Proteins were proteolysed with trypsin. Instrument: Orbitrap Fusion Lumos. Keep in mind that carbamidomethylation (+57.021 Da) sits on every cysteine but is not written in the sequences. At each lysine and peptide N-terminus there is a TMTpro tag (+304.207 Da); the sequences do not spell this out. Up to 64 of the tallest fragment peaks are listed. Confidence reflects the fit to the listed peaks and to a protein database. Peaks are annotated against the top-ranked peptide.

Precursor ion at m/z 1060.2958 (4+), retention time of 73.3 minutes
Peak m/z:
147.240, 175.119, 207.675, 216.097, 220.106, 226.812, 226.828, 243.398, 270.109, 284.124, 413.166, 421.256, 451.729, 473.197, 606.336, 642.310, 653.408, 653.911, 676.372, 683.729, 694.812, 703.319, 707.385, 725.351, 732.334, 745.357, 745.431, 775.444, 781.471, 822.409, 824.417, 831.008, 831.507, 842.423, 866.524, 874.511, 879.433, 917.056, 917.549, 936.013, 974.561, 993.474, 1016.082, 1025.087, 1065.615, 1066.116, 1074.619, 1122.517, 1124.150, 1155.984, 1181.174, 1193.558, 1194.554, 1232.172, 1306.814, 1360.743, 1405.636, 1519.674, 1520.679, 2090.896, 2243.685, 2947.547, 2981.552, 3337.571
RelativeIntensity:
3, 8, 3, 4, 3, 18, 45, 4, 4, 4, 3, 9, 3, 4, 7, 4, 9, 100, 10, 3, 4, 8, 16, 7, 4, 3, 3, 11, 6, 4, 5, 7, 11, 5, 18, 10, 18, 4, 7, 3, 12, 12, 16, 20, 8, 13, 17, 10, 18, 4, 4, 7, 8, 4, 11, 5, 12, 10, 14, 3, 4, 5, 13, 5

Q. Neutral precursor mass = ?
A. 4237.154 Da, i.e. (m/z − 1.00728) × 4.

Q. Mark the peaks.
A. [(175.119, "y1"), (421.256, "y3"), (606.336, "y5"), (707.385, "y6"), (822.409, "y7"), (879.433, "y8"), (993.474, "y9"), (1122.517, "y10"), (1193.558, "y11"), (1405.636, "y13"), (703.319, "y13++"), (1519.674, "y15"), (676.372, "b3"), (775.444, "b4"), (874.511, "b5"), (1306.814, "b6"), (653.911, "b6++"), (781.471, "b9++"), (831.008, "b10++"), (866.524, "b11++"), (917.056, "b12++"), (974.561, "b13++"), (1025.087, "b14++"), (1074.619, "b15++"), (1124.150, "b16++"), (1181.174, "b17++"), (694.812, "y13-NH3++"), (1016.082, "b14-H2O++"), (1065.615, "b15-H2O++"), (1066.116, "b15-NH3++"), (216.097, "internal NT"), (270.109, "internal GPD"), (284.124, "internal PDA"), (413.166, "internal PDAE"), (831.507, "b10++ isotope"), (917.549, "b12++ isotope"), (1194.554, "y11 isotope"), (1520.679, "y15 isotope")]

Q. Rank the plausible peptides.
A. GWQVVKPGTVATDTVVNTGAEGGPDAENGDTGQFVR
ID confidence: 99%
Other contenders: none close

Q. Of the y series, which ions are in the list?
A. y1, y3, y5, y6, y7, y8, y9, y10, y11, y13 and y15.

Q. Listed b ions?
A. b3, b4, b5, b6, b9, b10, b11, b12, b13, b14, b15, b16 and b17.

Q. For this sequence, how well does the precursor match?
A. The theoretical m/z is 1060.2957, which gives an error of +0.1 ppm.